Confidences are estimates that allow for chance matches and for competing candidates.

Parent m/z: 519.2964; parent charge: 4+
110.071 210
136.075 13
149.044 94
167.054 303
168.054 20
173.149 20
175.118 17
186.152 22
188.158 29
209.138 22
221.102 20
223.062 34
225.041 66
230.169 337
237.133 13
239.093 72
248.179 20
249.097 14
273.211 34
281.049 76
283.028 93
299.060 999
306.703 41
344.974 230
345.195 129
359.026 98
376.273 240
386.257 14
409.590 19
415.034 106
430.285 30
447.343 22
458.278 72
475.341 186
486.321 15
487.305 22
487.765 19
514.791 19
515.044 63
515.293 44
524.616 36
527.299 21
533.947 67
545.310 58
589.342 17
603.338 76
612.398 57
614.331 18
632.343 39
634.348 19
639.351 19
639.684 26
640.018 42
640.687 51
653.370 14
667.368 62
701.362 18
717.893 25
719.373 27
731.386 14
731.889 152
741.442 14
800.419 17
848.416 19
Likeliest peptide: [+229.1629]-DLSSSEK[+229.1629]QEHVK[+229.1629]
Probability: 99%
PTMs: a TMT 6/10/11-plex tag on the N-terminus, a TMT 6/10/11-plex tag on K7 and a TMT 6/10/11-plex tag on K12 | Explained intensity: 42% | Precursor neutral mass: 2073.156 Da | Stretches of unproven order: none
Identified fragments: 110.071 immonium H, 230.169 whole tag, 306.703 y(3) 2+, 345.195 b(1), 376.273 y(1), 409.590 y(6) 3+, 430.285 a(2), 458.278 b(2), 475.341 y(2), 514.791 p-H2O 4+, 515.044 p-NH3 4+, 515.293 p-NH3 4+ isotope, 527.299 b(3)-H2O, 533.947 b(10) 3+, 545.310 b(3), 603.338 b(7) 2+, 612.398 y(3), 614.331 b(4)-H2O, 632.343 b(4), 667.368 b(8) 2+, 701.362 b(5)-H2O, 719.373 b(5), 731.889 b(9) 2+, 741.442 y(4), 800.419 b(10) 2+, 848.416 b(6)

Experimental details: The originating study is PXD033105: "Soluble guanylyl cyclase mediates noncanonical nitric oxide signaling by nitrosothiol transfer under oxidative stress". The study's record names Mus musculus and Rattus norvegicus. Proteins were proteolysed with trypsin. Instrument | Q Exactive HF.